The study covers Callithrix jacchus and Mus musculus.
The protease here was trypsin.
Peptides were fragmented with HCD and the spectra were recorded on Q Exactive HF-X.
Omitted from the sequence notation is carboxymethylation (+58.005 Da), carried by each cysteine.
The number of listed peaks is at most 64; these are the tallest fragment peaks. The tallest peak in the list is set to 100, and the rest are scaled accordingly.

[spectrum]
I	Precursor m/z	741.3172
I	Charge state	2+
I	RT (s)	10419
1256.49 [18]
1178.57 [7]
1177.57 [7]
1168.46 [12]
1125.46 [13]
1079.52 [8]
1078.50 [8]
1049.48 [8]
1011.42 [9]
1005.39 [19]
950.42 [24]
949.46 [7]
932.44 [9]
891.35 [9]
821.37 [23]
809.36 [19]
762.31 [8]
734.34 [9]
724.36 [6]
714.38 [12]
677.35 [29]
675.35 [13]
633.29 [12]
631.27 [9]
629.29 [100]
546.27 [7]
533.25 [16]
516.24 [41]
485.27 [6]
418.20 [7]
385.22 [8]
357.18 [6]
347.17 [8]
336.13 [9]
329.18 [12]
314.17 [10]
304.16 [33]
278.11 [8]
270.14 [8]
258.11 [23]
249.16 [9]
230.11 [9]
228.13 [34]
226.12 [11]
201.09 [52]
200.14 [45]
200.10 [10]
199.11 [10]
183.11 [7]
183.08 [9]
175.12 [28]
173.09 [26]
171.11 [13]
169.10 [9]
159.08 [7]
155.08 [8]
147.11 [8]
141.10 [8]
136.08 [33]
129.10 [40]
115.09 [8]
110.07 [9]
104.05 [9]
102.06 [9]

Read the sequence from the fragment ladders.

Since the precursor at m/z 741.3172 has charge 2+, its neutral mass is 1480.620 Da.

y series, read from the C-terminus, beginning at water plus a proton (19.018):
y1 175.12: +156.10 = R
y2 304.16: +129.04 = E
y4 516.24: +212.08 = a gap that may be D + P (this step gives no order)
y5 631.27: +115.03 = D
y6 762.31: +131.04 = M
y7 891.35: +129.04 = E
y8 1005.39: +114.04 = N
y9 1168.46: +163.07 = Y
Gap from the last y ion to MH+: 313.17 = residues not identified by this step

Reading from the N-terminal end, the b series starts at a proton (1.007):
b2 201.09: +200.08 = a gap that may be A + E (this step gives no order)
b3 314.17: +113.08 = L/I

So far the sequence reads [gap 200.08]LYNEMD[gap 212.08]ER, with masses in place of the unread parts. I and L are not distinguished.

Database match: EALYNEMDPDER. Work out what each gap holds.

EA weighs 200.080, for the gap of 200.08.
PD weighs 212.080, for the gap of 212.08.
The peptide's calculated mass is 1480.614 Da.

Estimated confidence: high
Fragment assignments:
  175.12 y1
  304.16 y2
  516.24 y4
  631.27 y5
  762.31 y6
  891.35 y7
  1005.39 y8
  1168.46 y9
  201.09 b2
  314.17 b3
  183.08 b2-18
  102.06 a1
  173.09 a2
  104.05 Imm-M
  136.08 Imm-Y